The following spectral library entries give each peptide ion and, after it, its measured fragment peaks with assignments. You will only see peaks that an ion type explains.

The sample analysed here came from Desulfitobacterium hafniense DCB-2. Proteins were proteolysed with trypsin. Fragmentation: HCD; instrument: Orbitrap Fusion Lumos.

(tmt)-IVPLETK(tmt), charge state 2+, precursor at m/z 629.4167
183.150 64 internal PL-CO
197.130 15 internal VP
211.145 44 internal PL
230.171 999 tag ion
315.261 427 a1
340.189 52 internal PLE
343.257 832 b1
376.278 196 y1
408.758 26 y5++
414.331 118 a2
441.237 25 internal PLET
442.326 542 b2
477.327 268 y2
539.379 18 b3
588.359 36 y3-H2O
606.370 191 y3
624.469 22 a4
652.464 48 b4
719.455 106 y4
753.512 18 a5
781.508 72 b5
798.497 47 y5-H2O
816.508 991 y5
882.555 20 b6
915.578 261 y6
Confidence: firm, 99%

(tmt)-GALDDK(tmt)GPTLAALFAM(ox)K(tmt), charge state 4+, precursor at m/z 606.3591
120.081 175 imm. F
230.171 999 tag ion
297.679 21 y3++
358.231 22 b2
376.278 152 y1
459.315 91 y2-CH4SO
523.314 92 y2
529.819 70 b6++
530.353 162 y3-CH4SO
558.331 64 b7++
586.343 33 b4
594.351 94 y3
648.376 137 b9-H2O++
657.381 151 b9++
677.423 107 y4-CH4SO
701.371 54 b5
704.917 22 b10-H2O++
705.421 29 b10-H2O++ isotope
713.924 127 b10++
741.420 62 y4
749.442 165 b11++
749.943 175 b11++ isotope
784.960 131 b12++
785.462 225 b12++ isotope
841.504 30 b13++
Confidence: firm, 99%

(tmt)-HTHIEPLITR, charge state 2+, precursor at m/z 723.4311
110.072 205 imm. H
158.093 93 y1-NH3
175.120 466 y1
183.150 213 internal PL-CO
211.145 239 internal PL
230.172 916 tag ion
239.115 174 internal TH
251.151 77 internal HI
259.142 156 y2-NH3
276.169 134 y2
324.230 78 internal PLI
339.237 277 a1
352.200 99 internal THI
362.185 72 internal HIE-H2O
367.233 365 b1
380.196 119 internal HIE
468.281 309 b2
472.766 276 b6++
481.243 78 internal THIE
577.346 135 a3
582.366 103 y5-NH3
599.392 999 y5
605.341 336 b3
714.425 200 parent-H2O++
718.426 226 b4
728.435 173 y6
841.520 233 y7
847.467 399 b5
978.578 512 y8
1029.606 87 a7
1057.604 135 b7
1079.628 767 y9
Confidence: firm, 99%

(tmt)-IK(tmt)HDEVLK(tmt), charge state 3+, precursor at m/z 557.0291
110.072 60 imm. H
230.172 999 tag ion
315.262 162 a1
343.257 204 b1
350.763 140 b2++
376.279 432 y1
419.293 138 b3++
476.807 897 b4++
489.364 418 y2
541.329 487 b5++
588.434 246 y3
590.864 231 b6++
591.365 231 b6++ isotope
610.357 59 internal K(tmt)HD
647.406 111 b7++
647.908 155 b7++ isotope
663.917 205 y7++
664.419 293 y7++ isotope
699.467 76 y4-H2O
700.519 64 b2
717.477 467 y4
832.505 253 y5
952.608 62 b4
969.566 174 y6
Confidence: firm, 99%